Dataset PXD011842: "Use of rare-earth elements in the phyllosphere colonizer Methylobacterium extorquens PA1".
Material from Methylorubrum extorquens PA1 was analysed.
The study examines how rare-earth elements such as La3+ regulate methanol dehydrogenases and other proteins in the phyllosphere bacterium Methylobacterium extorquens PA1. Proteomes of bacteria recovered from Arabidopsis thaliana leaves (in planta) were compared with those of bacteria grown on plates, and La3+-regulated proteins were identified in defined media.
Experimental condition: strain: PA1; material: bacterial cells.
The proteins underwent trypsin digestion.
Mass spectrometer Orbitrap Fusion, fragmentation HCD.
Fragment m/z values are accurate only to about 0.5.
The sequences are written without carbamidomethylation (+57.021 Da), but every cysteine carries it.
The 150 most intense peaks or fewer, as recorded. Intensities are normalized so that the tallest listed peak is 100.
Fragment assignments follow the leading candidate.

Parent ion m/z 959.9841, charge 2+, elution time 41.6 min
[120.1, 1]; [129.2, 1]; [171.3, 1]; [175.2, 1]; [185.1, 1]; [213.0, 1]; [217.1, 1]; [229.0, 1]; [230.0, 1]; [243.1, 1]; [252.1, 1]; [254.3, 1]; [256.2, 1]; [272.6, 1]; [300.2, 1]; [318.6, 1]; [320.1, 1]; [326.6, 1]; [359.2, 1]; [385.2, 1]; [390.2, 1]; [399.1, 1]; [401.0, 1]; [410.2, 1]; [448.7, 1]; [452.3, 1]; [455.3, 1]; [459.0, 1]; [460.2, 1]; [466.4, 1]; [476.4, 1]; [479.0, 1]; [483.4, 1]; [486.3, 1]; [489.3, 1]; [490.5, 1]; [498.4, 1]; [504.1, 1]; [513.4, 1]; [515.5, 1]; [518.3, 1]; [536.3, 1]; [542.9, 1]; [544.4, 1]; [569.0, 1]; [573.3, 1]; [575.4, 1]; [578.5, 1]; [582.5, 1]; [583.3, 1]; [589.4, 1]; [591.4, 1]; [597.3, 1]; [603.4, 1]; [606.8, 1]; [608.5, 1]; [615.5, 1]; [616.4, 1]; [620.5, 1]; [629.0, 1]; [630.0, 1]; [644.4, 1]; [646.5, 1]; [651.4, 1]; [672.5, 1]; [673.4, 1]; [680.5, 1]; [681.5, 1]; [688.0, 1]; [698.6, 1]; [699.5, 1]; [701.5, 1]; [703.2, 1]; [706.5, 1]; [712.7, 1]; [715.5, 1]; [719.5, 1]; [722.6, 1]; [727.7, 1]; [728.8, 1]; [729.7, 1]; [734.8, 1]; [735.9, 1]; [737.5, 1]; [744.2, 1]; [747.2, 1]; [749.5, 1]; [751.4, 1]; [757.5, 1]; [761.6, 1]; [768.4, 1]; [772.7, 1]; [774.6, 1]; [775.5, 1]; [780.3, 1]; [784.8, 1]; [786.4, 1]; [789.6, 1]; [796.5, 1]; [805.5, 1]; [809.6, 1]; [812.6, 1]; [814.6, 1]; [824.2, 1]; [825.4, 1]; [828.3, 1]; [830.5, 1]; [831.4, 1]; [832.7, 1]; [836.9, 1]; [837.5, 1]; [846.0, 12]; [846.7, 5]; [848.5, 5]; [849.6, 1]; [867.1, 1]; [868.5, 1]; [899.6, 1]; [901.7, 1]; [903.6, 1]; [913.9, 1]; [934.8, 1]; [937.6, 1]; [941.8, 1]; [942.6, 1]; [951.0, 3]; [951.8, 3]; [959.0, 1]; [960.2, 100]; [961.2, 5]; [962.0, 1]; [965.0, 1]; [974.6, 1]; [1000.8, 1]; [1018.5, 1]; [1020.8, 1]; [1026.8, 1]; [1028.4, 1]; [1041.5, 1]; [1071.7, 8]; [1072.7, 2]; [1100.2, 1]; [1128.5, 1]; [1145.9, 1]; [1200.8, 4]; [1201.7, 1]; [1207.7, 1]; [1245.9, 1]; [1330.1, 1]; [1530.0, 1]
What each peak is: {"175.2": "y1", "518.3": "y5", "646.5": "y6", "774.6": "y7", "974.6": "y9", "1071.7": "y10", "1200.8": "y11", "846.0": "y16++", "903.6": "y17++", "591.4": "b6", "719.5": "b7", "848.5": "b8", "1530.0": "b14", "757.5": "y7-NH3", "573.3": "b6-H2O", "701.5": "b7-H2O", "830.5": "b8-H2O", "951.0": "parent-H2O++", "120.1": "imm. F", "775.5": "y7 13C", "831.4": "b8-H2O 13C", "849.6": "b8 13C", "1072.7": "y10 13C", "1201.7": "y11 13C"}
Leading candidate: IDFGGTKEPSIQQQGASR [very strong]
Elemental formula: C81H131N25O29 | Error: -0.4 ppm | Bonds covered: 11 of 17 | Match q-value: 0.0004 | Source protein: Protein translocase subunit SecD (secD, A0A1S1P3C0) | Residues whose order the peaks leave open: F3-T6, S10-I11, G15-S17